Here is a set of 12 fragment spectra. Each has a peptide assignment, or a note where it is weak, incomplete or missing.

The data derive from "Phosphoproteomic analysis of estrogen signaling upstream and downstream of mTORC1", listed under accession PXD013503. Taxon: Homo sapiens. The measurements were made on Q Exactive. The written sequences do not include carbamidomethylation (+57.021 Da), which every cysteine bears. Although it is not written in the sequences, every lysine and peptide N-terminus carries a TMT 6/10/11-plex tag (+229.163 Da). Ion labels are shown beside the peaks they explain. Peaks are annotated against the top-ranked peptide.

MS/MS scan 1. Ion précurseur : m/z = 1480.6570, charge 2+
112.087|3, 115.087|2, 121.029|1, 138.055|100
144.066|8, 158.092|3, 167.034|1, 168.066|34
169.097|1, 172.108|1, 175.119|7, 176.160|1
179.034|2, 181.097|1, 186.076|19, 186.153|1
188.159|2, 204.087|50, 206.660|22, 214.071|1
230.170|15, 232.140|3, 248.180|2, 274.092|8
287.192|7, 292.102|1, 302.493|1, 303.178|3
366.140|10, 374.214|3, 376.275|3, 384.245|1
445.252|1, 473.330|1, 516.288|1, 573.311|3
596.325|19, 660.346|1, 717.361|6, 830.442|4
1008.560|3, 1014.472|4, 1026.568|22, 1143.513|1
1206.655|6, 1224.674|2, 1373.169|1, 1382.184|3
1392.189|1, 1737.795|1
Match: unknown

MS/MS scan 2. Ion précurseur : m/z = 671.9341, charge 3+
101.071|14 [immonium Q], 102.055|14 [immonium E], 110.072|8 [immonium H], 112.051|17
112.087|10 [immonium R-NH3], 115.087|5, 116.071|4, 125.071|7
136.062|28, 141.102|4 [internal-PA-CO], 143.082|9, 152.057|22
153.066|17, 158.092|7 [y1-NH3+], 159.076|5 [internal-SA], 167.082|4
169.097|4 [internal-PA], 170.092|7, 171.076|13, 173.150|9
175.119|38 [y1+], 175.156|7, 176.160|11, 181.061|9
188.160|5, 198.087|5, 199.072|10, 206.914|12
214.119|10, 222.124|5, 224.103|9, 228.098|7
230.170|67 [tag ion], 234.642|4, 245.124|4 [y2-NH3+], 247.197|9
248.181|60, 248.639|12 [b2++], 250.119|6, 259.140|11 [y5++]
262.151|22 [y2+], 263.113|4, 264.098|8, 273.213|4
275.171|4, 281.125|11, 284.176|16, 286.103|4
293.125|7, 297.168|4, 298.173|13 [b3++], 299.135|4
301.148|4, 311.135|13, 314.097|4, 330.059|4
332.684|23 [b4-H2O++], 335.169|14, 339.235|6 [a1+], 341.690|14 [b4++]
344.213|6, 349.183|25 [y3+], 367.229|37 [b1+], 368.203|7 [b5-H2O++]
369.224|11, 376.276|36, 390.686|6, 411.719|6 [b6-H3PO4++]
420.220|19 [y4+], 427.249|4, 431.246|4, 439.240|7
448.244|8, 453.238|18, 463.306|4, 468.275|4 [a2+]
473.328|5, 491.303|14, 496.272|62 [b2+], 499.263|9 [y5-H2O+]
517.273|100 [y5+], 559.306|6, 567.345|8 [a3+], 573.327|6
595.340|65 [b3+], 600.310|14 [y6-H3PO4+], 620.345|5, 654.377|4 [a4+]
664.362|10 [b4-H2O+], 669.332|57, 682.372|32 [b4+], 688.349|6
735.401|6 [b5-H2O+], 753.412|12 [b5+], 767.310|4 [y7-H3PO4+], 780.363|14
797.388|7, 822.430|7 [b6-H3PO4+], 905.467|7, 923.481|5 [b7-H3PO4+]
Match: HEVSAS(+79.97)TQS(+79.97)T(+79.97)PASSR
Reliability: 0.85
Alternatives: HEVSAST(+79.97)QS(+79.97)T(+79.97)PASSR 0.10
The peaks do not settle the modification site.

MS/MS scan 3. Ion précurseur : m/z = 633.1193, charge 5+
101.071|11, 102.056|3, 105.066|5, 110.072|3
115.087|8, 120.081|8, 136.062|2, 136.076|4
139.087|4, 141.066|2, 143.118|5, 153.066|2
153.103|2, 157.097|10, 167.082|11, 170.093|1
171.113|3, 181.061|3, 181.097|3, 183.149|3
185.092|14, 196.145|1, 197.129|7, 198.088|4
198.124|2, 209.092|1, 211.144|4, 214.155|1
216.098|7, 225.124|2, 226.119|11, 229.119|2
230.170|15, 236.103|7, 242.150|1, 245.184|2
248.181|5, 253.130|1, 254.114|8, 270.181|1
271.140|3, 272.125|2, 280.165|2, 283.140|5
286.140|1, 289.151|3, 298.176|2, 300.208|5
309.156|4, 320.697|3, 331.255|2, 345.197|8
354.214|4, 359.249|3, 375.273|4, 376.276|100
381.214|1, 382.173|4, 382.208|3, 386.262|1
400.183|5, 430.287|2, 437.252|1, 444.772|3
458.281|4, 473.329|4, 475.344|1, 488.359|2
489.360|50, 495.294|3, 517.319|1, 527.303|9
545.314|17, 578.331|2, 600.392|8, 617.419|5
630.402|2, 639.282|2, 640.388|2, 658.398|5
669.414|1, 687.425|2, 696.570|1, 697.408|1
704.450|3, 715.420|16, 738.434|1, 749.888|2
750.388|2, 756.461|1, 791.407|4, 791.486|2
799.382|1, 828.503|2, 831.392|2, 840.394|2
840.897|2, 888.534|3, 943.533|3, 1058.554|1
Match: not identified

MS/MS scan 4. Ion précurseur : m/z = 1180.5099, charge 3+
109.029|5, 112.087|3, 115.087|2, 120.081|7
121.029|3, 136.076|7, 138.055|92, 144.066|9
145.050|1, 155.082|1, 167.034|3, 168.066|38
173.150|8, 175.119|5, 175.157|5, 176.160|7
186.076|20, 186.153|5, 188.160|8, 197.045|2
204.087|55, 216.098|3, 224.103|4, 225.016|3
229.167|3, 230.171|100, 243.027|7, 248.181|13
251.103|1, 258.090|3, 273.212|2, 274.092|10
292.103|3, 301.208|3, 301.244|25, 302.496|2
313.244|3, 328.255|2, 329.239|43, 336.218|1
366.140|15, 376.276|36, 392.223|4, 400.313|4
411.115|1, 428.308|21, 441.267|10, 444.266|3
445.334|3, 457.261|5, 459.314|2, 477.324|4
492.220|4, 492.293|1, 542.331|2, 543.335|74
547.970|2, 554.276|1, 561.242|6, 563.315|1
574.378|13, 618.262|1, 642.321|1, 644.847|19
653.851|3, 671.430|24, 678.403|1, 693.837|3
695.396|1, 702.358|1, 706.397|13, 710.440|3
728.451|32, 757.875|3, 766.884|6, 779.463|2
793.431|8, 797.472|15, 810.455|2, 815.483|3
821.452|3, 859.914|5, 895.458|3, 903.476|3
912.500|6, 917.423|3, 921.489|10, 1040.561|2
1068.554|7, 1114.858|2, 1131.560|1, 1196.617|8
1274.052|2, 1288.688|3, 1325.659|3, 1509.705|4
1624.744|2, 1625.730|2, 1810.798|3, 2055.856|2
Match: no peptide assigned

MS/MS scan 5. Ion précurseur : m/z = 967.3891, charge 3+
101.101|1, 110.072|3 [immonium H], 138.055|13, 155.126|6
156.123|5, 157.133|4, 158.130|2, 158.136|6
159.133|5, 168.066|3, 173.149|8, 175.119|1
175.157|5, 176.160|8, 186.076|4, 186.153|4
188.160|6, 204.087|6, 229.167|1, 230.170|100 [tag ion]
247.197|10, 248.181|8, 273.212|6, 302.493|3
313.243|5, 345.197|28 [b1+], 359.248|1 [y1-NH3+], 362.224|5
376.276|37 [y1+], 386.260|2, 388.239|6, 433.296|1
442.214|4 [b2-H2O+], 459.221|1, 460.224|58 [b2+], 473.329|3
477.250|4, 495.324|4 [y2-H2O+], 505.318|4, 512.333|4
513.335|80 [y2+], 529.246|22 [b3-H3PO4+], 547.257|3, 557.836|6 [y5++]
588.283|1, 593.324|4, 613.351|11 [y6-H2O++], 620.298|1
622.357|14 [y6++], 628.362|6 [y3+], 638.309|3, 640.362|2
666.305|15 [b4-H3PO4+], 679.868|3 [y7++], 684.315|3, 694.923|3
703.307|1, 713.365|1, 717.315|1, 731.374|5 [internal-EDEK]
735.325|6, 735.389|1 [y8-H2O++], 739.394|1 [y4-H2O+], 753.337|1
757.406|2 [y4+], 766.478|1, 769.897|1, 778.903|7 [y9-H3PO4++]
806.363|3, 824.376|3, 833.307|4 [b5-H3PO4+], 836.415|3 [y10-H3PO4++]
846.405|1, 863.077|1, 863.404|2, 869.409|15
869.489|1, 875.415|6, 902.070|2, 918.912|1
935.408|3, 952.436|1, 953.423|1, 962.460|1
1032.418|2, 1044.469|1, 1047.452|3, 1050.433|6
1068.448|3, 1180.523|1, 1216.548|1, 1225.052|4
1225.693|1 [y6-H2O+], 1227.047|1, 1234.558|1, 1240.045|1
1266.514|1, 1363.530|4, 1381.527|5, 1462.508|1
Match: DDS(+79.97)HS(+79.97)AEDS(+79.97)EDEKEDHK
Reliability: 0.99
Alternatives: none

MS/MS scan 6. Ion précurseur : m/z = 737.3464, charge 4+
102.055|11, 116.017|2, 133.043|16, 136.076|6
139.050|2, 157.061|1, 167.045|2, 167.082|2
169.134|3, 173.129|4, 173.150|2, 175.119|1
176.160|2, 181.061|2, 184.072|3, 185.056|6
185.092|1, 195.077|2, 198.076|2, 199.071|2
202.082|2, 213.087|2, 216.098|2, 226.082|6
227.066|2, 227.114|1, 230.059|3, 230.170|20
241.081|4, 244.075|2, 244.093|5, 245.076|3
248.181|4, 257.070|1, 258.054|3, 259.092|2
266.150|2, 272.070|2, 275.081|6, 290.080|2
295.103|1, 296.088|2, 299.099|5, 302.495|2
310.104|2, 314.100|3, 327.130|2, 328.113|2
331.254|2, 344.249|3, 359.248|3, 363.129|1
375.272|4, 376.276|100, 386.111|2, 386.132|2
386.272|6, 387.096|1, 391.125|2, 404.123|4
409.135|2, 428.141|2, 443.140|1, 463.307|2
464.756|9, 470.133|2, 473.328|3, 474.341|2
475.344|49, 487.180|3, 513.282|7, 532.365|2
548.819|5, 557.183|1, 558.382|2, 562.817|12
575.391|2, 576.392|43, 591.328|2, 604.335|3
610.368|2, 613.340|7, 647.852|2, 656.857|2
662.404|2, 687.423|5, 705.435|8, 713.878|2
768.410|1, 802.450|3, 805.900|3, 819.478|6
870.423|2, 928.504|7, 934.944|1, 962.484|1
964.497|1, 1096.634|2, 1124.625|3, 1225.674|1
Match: no confident match

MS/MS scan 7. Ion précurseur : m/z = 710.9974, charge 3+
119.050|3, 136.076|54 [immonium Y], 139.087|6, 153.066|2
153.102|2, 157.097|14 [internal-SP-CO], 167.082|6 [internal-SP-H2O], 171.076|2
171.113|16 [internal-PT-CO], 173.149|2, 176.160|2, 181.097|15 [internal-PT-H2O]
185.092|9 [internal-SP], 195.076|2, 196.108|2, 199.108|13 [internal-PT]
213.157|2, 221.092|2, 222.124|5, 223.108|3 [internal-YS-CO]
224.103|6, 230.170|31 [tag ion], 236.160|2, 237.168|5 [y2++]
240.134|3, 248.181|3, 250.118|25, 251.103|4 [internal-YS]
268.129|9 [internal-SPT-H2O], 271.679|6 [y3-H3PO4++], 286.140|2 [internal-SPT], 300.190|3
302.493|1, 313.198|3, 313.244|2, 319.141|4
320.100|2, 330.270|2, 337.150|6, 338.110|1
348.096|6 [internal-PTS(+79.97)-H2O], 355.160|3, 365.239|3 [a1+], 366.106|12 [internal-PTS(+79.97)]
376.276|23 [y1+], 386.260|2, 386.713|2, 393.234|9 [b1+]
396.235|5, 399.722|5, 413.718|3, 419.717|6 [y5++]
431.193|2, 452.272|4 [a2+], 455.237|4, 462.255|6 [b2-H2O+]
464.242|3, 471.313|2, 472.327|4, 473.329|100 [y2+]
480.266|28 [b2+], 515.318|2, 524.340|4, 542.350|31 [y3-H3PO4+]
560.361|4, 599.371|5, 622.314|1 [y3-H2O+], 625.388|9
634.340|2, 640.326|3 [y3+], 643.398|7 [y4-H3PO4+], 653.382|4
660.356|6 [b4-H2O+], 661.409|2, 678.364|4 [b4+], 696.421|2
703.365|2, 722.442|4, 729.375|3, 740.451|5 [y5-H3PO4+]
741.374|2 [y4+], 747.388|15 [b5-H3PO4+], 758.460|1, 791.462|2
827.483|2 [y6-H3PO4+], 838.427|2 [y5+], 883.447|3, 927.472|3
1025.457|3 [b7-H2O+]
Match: YSPTS(+79.97)PTYSPTS(+79.97)PK
Reliability: 0.90
Alternatives: none

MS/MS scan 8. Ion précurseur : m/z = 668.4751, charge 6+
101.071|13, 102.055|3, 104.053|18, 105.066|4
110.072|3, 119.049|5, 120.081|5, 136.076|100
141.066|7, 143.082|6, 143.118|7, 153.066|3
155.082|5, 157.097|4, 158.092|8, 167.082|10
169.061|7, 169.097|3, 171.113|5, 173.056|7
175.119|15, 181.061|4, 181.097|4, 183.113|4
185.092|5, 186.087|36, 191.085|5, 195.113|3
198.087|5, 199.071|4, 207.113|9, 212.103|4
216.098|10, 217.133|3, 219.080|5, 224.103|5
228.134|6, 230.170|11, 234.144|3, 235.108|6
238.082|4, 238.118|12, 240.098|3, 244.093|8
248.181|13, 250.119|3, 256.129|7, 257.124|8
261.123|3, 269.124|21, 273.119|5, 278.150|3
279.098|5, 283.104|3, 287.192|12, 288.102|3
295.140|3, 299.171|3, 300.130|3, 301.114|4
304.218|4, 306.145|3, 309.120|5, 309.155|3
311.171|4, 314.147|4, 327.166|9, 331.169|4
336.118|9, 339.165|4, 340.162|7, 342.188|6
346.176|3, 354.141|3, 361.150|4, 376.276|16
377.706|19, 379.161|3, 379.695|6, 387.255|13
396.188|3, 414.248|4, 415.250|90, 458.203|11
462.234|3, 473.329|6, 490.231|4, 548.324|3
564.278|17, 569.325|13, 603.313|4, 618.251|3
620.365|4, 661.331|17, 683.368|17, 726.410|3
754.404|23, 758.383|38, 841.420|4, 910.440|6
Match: no confident match

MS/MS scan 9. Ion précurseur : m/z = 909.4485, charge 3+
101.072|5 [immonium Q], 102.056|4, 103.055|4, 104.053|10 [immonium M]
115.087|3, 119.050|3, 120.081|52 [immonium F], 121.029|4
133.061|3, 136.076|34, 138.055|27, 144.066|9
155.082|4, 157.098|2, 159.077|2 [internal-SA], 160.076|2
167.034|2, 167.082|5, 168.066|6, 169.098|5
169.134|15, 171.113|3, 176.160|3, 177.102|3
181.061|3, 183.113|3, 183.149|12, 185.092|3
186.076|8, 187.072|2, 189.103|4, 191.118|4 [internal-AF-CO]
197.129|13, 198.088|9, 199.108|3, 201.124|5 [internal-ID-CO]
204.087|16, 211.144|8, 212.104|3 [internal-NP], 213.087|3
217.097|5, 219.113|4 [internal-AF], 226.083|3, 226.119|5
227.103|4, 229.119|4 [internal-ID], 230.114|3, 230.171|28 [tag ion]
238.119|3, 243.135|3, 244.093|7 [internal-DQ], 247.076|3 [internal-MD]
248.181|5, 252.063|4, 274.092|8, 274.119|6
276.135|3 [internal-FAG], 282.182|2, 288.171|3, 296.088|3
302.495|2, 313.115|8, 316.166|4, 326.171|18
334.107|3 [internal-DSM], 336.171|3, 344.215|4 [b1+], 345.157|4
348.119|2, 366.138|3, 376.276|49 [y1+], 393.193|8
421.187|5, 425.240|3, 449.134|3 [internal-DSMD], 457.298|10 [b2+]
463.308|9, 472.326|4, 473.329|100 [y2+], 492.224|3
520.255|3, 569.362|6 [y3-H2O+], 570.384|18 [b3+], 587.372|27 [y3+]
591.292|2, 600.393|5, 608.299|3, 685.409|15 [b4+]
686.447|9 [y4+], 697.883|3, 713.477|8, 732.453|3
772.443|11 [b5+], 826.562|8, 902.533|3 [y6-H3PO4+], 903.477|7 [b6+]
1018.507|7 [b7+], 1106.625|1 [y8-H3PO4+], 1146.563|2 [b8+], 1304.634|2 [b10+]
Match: NLIDSMDQSAFAGFS(+79.97)FVNPK
Reliability: 0.90
Alternatives: NLIDSMDQS(+79.97)AFAGFSFVNPK 0.05
The peaks do not settle the modification site.

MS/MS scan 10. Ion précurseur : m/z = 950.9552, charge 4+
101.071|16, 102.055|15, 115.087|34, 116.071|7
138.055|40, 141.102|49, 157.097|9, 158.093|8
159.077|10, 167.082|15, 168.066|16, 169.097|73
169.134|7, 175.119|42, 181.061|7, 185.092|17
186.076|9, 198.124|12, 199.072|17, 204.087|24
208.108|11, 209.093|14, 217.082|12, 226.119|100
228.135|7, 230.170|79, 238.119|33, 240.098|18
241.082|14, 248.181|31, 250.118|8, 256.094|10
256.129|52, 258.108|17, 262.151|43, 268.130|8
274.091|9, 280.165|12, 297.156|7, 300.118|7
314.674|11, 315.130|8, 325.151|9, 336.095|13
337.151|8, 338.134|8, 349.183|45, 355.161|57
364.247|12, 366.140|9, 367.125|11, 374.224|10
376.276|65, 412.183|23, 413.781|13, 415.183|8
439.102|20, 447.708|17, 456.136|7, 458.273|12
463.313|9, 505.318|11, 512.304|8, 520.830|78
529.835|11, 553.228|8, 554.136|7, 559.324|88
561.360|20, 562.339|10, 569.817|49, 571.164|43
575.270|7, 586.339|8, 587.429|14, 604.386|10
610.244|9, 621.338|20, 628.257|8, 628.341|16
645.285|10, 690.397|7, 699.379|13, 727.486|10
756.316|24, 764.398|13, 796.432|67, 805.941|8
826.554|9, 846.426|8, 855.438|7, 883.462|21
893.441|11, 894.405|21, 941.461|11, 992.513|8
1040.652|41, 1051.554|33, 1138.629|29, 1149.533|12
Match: unknown

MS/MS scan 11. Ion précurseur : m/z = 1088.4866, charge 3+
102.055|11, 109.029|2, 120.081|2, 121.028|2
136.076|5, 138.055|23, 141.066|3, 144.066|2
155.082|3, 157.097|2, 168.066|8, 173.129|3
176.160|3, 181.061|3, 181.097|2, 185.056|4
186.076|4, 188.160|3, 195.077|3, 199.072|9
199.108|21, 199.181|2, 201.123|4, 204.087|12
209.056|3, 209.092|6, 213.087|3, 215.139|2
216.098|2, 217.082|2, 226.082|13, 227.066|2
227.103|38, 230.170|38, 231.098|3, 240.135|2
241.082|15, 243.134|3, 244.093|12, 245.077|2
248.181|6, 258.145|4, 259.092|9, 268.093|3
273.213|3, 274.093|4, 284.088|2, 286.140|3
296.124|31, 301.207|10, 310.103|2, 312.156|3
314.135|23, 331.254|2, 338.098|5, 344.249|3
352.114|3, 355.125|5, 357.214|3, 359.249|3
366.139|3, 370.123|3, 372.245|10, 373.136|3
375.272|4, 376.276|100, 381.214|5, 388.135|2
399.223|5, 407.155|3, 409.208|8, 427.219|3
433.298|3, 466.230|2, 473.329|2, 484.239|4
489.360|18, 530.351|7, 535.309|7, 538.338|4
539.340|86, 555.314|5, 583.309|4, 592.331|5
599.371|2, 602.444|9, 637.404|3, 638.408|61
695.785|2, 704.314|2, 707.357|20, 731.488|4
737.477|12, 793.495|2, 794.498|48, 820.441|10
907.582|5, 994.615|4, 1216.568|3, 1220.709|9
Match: not identified

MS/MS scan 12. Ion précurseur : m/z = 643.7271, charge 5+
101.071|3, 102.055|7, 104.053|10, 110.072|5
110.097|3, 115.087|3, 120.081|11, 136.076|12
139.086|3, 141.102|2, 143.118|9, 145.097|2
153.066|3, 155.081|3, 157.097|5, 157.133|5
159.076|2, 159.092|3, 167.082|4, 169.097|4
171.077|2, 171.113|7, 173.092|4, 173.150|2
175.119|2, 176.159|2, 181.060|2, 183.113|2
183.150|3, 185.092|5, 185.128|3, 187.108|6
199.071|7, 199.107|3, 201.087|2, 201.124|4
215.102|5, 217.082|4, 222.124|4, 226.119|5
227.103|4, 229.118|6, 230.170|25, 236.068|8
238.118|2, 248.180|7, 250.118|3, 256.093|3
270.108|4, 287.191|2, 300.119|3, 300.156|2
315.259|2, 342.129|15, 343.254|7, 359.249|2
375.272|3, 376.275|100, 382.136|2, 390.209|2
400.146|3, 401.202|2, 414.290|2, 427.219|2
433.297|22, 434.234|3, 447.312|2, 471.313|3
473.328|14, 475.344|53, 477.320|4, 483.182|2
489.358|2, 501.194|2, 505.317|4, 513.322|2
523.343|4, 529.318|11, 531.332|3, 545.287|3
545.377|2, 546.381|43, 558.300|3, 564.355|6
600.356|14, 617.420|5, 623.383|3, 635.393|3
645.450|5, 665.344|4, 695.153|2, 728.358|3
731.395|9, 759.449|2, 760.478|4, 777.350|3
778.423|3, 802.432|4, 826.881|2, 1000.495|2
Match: no peptide assigned